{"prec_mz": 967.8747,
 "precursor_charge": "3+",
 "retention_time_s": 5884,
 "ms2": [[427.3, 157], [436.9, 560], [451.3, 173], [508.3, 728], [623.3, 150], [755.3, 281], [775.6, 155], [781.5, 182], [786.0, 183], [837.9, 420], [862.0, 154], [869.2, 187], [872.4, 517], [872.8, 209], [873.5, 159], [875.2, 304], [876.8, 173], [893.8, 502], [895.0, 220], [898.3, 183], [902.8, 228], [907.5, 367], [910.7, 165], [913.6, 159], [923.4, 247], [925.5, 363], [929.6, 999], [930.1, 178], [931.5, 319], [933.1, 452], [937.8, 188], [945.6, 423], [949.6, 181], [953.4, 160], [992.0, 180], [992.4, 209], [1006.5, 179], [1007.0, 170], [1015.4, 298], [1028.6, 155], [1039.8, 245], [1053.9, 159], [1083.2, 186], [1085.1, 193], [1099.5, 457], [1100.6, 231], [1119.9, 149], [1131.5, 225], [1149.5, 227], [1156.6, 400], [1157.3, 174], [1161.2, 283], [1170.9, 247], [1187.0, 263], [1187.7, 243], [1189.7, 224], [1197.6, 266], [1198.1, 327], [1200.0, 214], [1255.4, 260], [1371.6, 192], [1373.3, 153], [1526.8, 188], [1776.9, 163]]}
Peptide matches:
  (+304.21)-LVGEGGGGPAGPSSVFLWGPPGIGK(+304.21)	0.90
PTMs: a TMTpro tag on the N-terminus and a TMTpro tag on K25; Error: -0.8 ppm; Bond coverage: 13 of 24; Observed mass: 2900.602 Da; Residues whose order the peaks leave open: L1-G8, P12-S13, S14-V15, P21-I23
Peak labels: 451.3 = y1, 508.3 = y2, 775.6 = y5, 872.4 = y6, 436.9 = y6 2+, 929.6 = y7, 781.5 = y12 2+, 937.8 = y16 2+, 931.5 = b8, 1028.6 = b9, 1099.5 = b10, 1156.6 = b11, 1526.8 = b15, 837.9 = b16 2+, 893.8 = b17 2+, 1015.4 = b19 2+, 1198.1 = b23 2+, 913.6 = b8-H2O, 1100.6 = b10 isotope

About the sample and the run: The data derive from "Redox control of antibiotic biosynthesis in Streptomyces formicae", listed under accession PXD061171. Sample: Streptomyces formicae. Sample conditions: material: whole-cell biomass; medium: SFM agar; time: 5 days growth. Digested with trypsin. MS/MS on Orbitrap Eclipse, fragmentation by CID. Fragment m/z values are accurate only to about 0.5.